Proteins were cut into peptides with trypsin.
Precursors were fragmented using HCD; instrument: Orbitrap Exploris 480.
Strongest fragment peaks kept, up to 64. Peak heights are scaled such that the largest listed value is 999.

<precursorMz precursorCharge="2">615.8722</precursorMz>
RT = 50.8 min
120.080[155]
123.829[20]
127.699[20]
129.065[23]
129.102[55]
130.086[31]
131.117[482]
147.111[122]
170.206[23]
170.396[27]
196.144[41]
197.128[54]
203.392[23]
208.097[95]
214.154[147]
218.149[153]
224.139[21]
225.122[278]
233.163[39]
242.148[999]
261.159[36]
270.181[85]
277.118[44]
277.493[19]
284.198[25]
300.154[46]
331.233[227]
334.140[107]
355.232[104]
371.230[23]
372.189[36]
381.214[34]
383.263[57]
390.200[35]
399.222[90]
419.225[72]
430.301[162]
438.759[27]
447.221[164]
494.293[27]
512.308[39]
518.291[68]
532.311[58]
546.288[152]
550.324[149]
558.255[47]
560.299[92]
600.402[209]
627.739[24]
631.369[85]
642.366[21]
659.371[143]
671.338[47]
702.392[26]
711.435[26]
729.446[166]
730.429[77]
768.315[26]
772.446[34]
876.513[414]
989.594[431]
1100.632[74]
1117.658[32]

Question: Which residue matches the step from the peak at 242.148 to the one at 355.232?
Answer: A gap of 113.084 fits leucine or isoleucine (L/I), residue mass 113.084.

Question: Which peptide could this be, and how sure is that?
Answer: IQIFEGLVIAK
Probability correct: 99%
Could also be: none in contention

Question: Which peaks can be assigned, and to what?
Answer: 120.080 -> imm. F; 129.102 -> y1-H2O; 130.086 -> y1-NH3; 147.111 -> y1; 214.154 -> a2; 218.149 -> y2; 224.139 -> b2-H2O; 225.122 -> b2-NH3; 233.163 -> int. IF-CO; 242.148 -> b2; 261.159 -> int. IF; 270.181 -> int. GLV; 277.118 -> int. FE; 284.198 -> int. VIA; 300.154 -> int. EGL; 331.233 -> y3; 334.140 -> int. FEG; 355.232 -> b3; 372.189 -> int. IFE-H2O; 383.263 -> int. GLVI; 390.200 -> int. IFE; 399.222 -> int. EGLV; 430.301 -> y4; 438.759 -> y8^2; 447.221 -> int. IFEG; 550.324 -> y10-H2O^2; 600.402 -> y6; 671.338 -> b6-NH3; 711.435 -> y7-H2O; 729.446 -> y7; 876.513 -> y8; 989.594 -> y9; 1100.632 -> y10-NH3; 1117.658 -> y10